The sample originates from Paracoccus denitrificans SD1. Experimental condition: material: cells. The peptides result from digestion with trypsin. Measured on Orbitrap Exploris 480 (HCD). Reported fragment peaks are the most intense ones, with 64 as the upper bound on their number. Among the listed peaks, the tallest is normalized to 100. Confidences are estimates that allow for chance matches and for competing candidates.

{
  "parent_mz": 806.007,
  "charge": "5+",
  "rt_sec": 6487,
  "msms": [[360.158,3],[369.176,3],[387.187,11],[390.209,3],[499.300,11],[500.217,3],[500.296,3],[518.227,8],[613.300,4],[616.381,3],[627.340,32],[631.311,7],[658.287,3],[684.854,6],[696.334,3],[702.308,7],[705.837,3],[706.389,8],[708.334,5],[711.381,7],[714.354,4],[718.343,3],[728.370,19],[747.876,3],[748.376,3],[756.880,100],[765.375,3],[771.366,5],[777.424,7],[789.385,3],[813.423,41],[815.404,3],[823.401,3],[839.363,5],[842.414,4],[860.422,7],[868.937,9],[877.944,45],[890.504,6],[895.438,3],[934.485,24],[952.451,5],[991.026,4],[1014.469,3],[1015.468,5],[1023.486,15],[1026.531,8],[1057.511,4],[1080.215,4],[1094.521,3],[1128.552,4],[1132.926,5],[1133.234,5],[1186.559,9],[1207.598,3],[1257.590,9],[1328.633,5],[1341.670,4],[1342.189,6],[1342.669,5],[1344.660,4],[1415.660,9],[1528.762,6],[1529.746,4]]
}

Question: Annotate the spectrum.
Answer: 499.300 y4+ | 711.381 y6+ +PD | 1026.531 y9+ +PAF | 627.340 y11++ +AR | 684.854 y12++ +D | 728.370 y13++ +S | 756.880 y14++ +G | 813.423 y15++ +L | 877.944 y16++ +E | 934.485 y17++ +L | 991.026 y18++ +I | 1341.670 y25++ | 387.187 b4+ | 518.227 b5+ +M | 631.311 b6+ +L | 718.343 b7+ +S | 789.385 b8+ +A | 860.422 b9+ +A | 1023.486 b10+ +Y | 1094.521 b11+ +A | 1207.598 b12+ +L | 1344.660 b13+ +H | 823.401 b16++ +PGF | 747.876 y14-H2O++ | 868.937 y16-H2O++ | 369.176 b4-H2O+ | 500.217 b5-H2O+ | 613.300 b6-H2O+ | 771.366 b8-H2O+ | 842.414 b9-H2O+ | 1342.669 precursor+++ | 360.158 int. VEM | 748.376 y14-H2O++ isotope

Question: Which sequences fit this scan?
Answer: SAVEMLSAAYALHPGFAEAEILELGSDARPAFPDNLPR
Certainty: 0.99

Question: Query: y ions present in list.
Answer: y4, y6, y9, y11, y12, y13, y14, y15, y16, y17, y18 and y25.

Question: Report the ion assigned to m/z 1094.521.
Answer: m/z 1094.521 is identified as b11+, representing the first 11 residues (SAVEMLSAAYA), charge 1+.

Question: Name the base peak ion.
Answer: The ion y14++ gives the peak at m/z 756.880; it corresponds to the last 14 residues (GSDARPAFPDNLPR), charge 2+.